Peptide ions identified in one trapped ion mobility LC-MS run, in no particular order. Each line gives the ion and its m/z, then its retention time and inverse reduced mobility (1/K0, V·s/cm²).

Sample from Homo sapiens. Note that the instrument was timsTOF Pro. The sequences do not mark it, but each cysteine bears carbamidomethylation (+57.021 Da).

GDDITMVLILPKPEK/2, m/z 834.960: 73.8 min, 1/K0 1.120
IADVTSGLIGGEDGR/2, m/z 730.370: 53.8 min, 1/K0 0.987
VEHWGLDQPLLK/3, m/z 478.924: 58.0 min, 1/K0 0.769
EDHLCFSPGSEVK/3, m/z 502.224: 40.6 min, 1/K0 0.780
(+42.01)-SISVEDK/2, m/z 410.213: 16.5 min, 1/K0 0.763
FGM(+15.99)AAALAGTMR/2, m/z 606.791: 44.3 min, 1/K0 0.914
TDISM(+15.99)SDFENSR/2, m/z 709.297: 35.0 min, 1/K0 0.965
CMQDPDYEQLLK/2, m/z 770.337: 58.8 min, 1/K0 1.024
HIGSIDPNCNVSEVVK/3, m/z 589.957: 45.2 min, 1/K0 0.793
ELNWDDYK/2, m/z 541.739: 47.1 min, 1/K0 0.867
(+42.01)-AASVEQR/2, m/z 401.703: 23.5 min, 1/K0 0.763
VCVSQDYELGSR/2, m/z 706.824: 40.1 min, 1/K0 0.965
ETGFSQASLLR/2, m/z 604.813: 50.1 min, 1/K0 0.916
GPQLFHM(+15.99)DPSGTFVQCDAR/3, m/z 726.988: 52.2 min, 1/K0 0.882
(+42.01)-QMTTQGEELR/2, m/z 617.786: 39.1 min, 1/K0 0.927
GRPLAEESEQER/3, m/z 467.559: 16.6 min, 1/K0 0.794
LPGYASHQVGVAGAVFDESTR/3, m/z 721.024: 57.4 min, 1/K0 0.900
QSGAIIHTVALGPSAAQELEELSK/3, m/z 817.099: 77.3 min, 1/K0 0.969
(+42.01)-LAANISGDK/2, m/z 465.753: 34.3 min, 1/K0 0.812
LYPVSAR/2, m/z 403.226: 29.0 min, 1/K0 0.769
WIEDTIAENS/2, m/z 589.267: 59.1 min, 1/K0 0.879
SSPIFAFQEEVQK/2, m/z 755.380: 65.3 min, 1/K0 1.005
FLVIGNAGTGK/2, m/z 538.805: 48.0 min, 1/K0 0.879
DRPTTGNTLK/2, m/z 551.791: 13.1 min, 1/K0 0.847
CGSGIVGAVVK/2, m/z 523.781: 40.1 min, 1/K0 0.871
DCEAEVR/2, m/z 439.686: 13.1 min, 1/K0 0.795
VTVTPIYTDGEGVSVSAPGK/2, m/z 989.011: 59.9 min, 1/K0 1.149
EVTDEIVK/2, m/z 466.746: 32.6 min, 1/K0 0.818
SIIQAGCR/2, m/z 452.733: 24.2 min, 1/K0 0.791
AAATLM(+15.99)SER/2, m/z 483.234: 15.9 min, 1/K0 0.813
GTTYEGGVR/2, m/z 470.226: 16.4 min, 1/K0 0.785
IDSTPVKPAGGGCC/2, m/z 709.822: 28.7 min, 1/K0 0.953
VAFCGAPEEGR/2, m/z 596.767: 33.1 min, 1/K0 0.890
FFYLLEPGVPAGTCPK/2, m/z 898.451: 80.6 min, 1/K0 1.102
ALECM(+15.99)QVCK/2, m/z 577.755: 21.4 min, 1/K0 0.873
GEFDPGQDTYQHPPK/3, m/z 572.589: 34.3 min, 1/K0 0.825
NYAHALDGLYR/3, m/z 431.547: 44.9 min, 1/K0 0.757
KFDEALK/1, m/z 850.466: 25.8 min, 1/K0 1.199
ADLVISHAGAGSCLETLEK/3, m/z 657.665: 55.2 min, 1/K0 0.943
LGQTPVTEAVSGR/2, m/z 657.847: 39.5 min, 1/K0 0.957
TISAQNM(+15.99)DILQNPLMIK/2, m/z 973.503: 74.3 min, 1/K0 1.146
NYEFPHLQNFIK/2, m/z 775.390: 67.5 min, 1/K0 1.034
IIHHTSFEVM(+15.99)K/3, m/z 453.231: 22.5 min, 1/K0 0.806
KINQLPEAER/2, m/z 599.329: 23.7 min, 1/K0 0.887
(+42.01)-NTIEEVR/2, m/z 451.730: 21.7 min, 1/K0 0.815
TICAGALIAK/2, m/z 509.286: 43.5 min, 1/K0 0.855
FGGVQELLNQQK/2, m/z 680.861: 56.5 min, 1/K0 0.975
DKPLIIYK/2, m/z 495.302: 35.9 min, 1/K0 0.849
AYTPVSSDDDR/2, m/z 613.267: 24.9 min, 1/K0 0.917
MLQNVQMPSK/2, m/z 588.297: 39.0 min, 1/K0 0.895